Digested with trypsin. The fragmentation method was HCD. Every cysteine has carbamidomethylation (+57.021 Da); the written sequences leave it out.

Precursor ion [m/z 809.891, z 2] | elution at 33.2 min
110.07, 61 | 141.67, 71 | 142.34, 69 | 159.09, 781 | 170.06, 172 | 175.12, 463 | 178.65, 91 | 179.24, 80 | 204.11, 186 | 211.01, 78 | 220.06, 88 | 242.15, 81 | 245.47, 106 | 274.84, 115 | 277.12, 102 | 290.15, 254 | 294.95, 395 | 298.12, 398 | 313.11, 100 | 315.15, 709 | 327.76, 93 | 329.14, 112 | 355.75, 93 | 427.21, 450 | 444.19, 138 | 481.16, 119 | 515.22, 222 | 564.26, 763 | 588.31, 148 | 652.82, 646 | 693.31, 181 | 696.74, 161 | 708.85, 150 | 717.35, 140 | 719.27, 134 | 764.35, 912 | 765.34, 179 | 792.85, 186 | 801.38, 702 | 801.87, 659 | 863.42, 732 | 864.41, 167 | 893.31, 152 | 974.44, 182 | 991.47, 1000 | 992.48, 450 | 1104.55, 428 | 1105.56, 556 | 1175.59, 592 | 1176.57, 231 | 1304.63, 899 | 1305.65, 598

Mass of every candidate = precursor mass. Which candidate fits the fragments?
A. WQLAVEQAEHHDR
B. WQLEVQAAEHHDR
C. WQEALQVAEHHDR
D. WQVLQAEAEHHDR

Final answer: C, WQEALQVAEHHDR. Matching b and y ions: 9 for A, 9 for B, 16 for C and 9 for D.

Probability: 99%
Ion assignments: immonium H 110.07; immonium W 159.09; y1 175.12; LQ internal 242.15; y2 290.15; b2-NH3 298.12; b2 315.15; QEA internal 329.14; y3 427.21; b3 444.19; b4 515.22; y4 564.26; y10(2+) 588.31; y11(2+) 652.82; y5 693.31; y6 764.35; precursor-NH3(2+) 801.38; y7 863.42; y8-NH3 974.44; y8 991.47; y9 1104.55; y9+i 1105.56; y10 1175.59; y11 1304.63